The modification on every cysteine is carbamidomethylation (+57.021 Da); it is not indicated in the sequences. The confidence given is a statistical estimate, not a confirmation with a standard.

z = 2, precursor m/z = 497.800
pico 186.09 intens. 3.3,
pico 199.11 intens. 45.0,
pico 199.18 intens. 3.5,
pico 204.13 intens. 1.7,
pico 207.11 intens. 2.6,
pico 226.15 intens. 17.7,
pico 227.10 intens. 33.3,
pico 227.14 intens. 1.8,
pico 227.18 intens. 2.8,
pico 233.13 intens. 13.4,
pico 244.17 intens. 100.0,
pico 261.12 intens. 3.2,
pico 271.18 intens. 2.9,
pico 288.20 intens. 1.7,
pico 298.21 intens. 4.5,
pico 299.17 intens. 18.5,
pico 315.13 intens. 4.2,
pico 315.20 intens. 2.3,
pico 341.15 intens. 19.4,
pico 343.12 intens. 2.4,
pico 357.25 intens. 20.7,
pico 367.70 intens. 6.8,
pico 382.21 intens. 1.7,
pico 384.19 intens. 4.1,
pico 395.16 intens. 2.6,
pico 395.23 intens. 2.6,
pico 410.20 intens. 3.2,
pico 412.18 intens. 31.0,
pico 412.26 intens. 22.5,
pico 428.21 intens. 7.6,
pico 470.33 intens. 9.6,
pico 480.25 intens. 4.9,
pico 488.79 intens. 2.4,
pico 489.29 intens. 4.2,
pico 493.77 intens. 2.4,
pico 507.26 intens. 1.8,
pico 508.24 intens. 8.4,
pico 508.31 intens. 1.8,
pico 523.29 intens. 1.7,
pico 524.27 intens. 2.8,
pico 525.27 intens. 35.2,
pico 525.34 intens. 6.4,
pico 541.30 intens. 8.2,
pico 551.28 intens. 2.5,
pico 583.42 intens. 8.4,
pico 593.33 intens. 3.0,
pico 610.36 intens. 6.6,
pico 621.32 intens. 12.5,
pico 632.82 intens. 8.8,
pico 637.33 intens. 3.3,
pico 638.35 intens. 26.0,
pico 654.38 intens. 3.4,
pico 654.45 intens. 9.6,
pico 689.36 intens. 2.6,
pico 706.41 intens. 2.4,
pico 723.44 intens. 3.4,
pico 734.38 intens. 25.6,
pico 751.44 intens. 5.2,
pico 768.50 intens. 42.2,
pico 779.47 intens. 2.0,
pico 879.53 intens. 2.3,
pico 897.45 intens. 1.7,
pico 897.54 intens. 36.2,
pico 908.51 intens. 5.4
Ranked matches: {"PENAIILPK": 0.99}
Molecular formula: C46H79N11O13; Monoisotopic mass: 993.5859 Da; Share of listed intensity explained: 81%; Bond coverage: 7 of 8; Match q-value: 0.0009; From protein: Mitochondrial import inner membrane translocase subunit TIM50 (CTHT_0074700, G0SI68); Organism: Chaetomium thermophilum
Interpreted peaks:
| m/z | ion |
|---|---|
| 186.09 | int NA |
| 199.11 | a2 |
| 199.18 | int II-CO |
| 226.15 | y2-H2O |
| 227.10 | b2 |
| 227.14 | y2-NH3 |
| 227.18 | int II |
| 244.17 | y2 |
| 298.21 | int AII |
| 299.17 | int NAI |
| 315.13 | int ENA |
| 341.15 | b3 |
| 357.25 | y3 |
| 384.19 | a4 |
| 395.16 | b4-NH3 |
| 412.18 | b4 |
| 412.26 | int NAII |
| 428.21 | int ENAI |
| 470.33 | y4 |
| 488.79 | parent-H2O++ |
| 489.29 | parent-NH3++ |
| 507.26 | b5-H2O |
| 508.24 | b5-NH3 |
| 525.27 | b5 |
| 583.42 | y5 |
| 610.36 | a6 |
| 621.32 | b6-NH3 |
| 638.35 | b6 |
| 654.45 | y6 |
| 723.44 | a7 |
| 751.44 | b7 |
| 768.50 | y7 |
| 879.53 | y8-H2O |
| 897.54 | y8 |

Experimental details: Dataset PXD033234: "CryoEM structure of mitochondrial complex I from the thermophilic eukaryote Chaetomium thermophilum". Organism of origin: Thermochaetoides thermophila. Experimental condition: material: purified mitochondrial complex I. Proteins were digested with trypsin. The peptide ions were fragmented by HCD; the mass spectrometer was Orbitrap Fusion Lumos.